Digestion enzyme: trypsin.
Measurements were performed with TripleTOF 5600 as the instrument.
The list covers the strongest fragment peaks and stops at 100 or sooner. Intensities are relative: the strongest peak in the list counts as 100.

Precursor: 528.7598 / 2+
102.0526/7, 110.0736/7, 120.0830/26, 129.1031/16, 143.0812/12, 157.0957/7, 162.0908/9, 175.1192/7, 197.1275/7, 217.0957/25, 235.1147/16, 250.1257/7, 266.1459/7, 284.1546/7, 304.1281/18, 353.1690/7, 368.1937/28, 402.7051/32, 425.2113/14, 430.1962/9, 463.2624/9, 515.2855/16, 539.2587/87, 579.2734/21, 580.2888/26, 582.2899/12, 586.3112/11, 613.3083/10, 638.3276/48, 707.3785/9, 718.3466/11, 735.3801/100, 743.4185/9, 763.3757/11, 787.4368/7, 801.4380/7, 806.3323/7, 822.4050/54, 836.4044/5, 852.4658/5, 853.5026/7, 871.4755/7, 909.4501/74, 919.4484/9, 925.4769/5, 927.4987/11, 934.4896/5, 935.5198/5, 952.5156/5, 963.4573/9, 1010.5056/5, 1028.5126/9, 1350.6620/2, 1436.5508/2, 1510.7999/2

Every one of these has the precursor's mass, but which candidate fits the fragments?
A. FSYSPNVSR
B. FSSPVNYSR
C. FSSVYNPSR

Option: B; peptide: FSSPVNYSR. b and y ions that find a matching peak: 3 for A, 8 for B and 5 for C.

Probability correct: 99%
Peak identities: {"120.08": "imm(F)", "175.12": "y1", "197.13": "PV internal", "217.10": "b2-H2O", "304.13": "b3-H2O", "368.19": "y6(2+)", "402.71": "y7-H2O(2+)", "425.21": "y3", "539.26": "y4", "638.33": "y5", "718.35": "y6-NH3", "735.38": "y6", "822.41": "y7", "909.45": "y8"}